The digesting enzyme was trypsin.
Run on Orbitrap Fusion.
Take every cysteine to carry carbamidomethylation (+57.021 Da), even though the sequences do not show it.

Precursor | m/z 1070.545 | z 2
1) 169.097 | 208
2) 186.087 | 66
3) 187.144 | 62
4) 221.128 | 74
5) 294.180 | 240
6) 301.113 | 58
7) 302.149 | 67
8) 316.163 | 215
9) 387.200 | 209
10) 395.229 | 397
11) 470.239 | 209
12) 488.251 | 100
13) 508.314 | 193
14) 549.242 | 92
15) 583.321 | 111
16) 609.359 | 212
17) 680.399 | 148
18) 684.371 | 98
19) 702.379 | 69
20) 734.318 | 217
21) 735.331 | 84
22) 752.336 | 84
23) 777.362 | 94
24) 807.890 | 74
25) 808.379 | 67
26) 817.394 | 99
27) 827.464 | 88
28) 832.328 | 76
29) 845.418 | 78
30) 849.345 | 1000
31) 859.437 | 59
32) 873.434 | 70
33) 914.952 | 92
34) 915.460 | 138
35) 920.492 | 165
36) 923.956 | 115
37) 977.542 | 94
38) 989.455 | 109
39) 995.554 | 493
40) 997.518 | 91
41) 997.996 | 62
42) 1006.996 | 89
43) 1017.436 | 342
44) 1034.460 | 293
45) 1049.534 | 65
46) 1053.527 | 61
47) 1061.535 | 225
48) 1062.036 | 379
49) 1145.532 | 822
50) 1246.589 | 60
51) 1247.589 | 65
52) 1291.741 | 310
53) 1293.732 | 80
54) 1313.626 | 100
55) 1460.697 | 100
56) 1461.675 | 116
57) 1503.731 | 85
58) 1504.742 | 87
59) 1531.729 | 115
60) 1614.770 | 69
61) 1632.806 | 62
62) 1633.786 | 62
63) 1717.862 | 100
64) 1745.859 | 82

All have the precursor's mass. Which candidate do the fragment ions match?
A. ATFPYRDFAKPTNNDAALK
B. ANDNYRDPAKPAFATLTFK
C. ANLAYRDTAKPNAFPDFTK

The answer is B. b and y ions matched: 0 for A, 21 for B and 4 for C.

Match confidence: near certain
Peaks accounted for: int PA (169.097), b2 (186.087), y2 (294.180), b3 (301.113), int PAF (316.163), int PAFA (387.200), y3 (395.229), int PAFAT (488.251), y4 (508.314), int DNYR (549.242), y5 (609.359), y6 (680.399), b6 (734.318), b15-H2O++ (807.890), b15-NH3++ (808.379), y7 (827.464), b7-NH3 (832.328), b7 (849.345), b16++ (873.434), b17-H2O++ (914.952), b17-H2O++ M+1 (915.460), y16++ (920.492), b17++ (923.956), y9-H2O (977.542), y9 (995.554), b9 (1017.436), precursor-H2O++ (1061.535), precursor-NH3++ (1062.036), b10 (1145.532), y12 (1291.741), b12 (1313.626), b13 (1460.697), a14 (1503.731), a14 M+1 (1504.742), b14 (1531.729), b15-H2O (1614.770), a16 (1717.862), b16 (1745.859)